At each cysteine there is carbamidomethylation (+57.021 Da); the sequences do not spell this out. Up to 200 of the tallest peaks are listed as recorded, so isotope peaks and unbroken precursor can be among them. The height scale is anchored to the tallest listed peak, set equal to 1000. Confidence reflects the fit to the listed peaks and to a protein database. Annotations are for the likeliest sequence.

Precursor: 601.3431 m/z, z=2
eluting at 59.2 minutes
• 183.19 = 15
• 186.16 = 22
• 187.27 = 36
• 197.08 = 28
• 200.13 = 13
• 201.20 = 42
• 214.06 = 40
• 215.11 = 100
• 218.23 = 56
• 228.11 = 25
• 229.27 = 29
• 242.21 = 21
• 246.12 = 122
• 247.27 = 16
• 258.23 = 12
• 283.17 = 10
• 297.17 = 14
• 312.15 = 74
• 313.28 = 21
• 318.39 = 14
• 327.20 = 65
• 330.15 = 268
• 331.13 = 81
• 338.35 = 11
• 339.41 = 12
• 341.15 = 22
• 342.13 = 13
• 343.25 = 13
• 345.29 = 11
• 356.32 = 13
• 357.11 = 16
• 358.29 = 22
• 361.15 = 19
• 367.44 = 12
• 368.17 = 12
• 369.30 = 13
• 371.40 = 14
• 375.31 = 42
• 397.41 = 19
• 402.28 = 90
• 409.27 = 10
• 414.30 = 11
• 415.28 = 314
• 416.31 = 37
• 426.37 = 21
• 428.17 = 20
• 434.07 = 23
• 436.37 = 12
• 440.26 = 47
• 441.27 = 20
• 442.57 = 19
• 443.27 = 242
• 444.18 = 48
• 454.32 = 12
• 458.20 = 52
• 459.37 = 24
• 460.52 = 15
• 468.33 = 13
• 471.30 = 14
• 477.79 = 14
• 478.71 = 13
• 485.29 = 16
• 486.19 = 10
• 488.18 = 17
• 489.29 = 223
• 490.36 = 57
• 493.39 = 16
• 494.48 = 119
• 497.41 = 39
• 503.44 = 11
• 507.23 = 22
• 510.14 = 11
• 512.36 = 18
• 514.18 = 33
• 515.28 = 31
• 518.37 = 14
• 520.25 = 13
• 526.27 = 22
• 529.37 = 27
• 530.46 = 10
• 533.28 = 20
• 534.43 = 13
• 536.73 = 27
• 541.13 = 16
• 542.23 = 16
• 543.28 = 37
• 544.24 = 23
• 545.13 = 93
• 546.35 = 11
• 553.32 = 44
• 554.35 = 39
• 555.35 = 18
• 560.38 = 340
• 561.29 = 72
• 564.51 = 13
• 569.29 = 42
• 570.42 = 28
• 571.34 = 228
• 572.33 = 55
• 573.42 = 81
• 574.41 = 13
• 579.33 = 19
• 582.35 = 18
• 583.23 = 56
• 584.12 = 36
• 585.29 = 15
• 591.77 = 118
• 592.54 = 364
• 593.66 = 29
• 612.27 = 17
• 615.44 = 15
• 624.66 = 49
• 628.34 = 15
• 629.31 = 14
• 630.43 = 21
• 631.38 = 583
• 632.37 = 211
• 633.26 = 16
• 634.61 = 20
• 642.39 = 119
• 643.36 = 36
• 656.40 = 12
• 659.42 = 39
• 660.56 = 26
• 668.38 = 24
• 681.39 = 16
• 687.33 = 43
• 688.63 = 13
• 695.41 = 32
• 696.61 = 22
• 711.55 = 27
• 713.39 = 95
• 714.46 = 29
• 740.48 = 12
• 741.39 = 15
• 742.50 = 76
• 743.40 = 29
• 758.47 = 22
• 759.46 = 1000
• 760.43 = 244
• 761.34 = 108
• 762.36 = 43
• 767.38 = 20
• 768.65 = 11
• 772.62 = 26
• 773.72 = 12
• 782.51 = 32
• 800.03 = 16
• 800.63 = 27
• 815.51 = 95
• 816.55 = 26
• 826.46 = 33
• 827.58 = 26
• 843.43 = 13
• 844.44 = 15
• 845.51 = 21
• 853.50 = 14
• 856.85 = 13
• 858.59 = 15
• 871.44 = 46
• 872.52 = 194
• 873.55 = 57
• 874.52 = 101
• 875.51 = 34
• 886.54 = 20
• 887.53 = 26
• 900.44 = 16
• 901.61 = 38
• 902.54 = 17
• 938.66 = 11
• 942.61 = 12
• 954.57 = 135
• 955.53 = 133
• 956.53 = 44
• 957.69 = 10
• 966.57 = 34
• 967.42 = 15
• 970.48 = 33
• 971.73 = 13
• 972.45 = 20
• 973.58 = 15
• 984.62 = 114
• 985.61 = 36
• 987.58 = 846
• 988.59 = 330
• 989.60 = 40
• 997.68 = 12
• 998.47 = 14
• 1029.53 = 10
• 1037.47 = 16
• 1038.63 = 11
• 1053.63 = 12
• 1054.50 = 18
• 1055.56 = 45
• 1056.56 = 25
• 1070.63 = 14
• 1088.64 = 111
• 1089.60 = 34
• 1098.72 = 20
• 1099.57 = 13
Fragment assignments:
| m/z | ion |
|---|---|
| 759.46 | y8 |
| 987.58 | y10 |
| 631.38 | y7 |
| 592.54 | precursor-H2O²⁺ |
| 560.38 | y6 |
| 988.59 | y10+i |
| 415.28 | a4 |
| 330.15 | b3 |
| 760.43 | y8+i |
| 443.27 | b4 |
| 571.34 | b5 |
| 489.29 | y5 |
| 632.37 | y7+i |
| 872.52 | y9 |
| 642.39 | b6 |
| 494.48 | y10²⁺ |
| 984.62 | b10 |
| 1088.64 | y11 |
| 215.11 | b2 |
| 713.39 | b7 |
| 545.13 | y11²⁺ |
| 402.28 | y4 |
| 312.15 | b3-H2O |
| 561.29 | y6+i |
| 490.36 | y5+i |
| 873.55 | y9+i |
| 218.23 | y2 |
| 572.33 | b5+i |
| 444.18 | b4+i |
| 871.44 | b9 |
| 1055.56 | b11 |
| 553.32 | b5-H2O |
| 985.61 | b10+i |
| 643.36 | b6+i |
| 966.57 | b10-H2O |
| 1089.60 | y11+i |
| 782.51 | b8-H2O |
| 695.41 | b7-H2O |
| 714.46 | b7+i |
| 197.08 | b2-H2O |
| 1056.56 | b11+i |
| 967.42 | b10-H2O+i |
Interpretation: ITDIQAASAIAK (confident)
Molecular formula: C52H92N14O18
Observed mass: 1200.672 Da
Order taken from the database: none

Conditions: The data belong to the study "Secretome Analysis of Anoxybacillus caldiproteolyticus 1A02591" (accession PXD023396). The specimen is from Thermaerobacillus caldiproteolyticus. Digestion enzyme: trypsin. The measurements used LTQ Orbitrap Elite as the mass spectrometer and CID for fragmentation. Expect fragment mass errors of up to 0.5 m/z.